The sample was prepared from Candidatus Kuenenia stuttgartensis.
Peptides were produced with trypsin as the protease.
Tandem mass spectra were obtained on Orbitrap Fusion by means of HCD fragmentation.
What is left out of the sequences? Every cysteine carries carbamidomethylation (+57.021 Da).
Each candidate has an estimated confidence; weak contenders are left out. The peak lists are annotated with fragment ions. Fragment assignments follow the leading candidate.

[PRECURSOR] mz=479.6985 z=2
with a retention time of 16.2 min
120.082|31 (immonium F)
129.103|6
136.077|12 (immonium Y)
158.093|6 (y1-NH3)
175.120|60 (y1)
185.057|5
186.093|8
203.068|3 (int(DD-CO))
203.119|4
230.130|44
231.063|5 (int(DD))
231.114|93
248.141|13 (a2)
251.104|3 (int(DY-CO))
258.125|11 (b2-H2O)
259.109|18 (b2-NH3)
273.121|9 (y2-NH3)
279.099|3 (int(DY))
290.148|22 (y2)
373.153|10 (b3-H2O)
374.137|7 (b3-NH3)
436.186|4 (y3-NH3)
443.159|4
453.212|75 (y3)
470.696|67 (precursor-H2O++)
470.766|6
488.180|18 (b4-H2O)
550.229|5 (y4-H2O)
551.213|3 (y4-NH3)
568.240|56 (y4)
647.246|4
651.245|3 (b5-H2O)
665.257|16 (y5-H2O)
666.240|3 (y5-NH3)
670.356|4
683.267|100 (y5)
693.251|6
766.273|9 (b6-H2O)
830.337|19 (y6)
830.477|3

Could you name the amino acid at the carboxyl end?
Arginine (R)

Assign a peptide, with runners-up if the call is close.
QFDDYDR - 99%

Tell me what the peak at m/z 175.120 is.
The peak at m/z 175.120 belongs to y1, i.e. the last residue (R), charge 1+.

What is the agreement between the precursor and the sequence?
Computed m/z 479.6987, giving -0.4 ppm error.

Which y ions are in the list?
y1, y2, y3, y4, y5 and y6.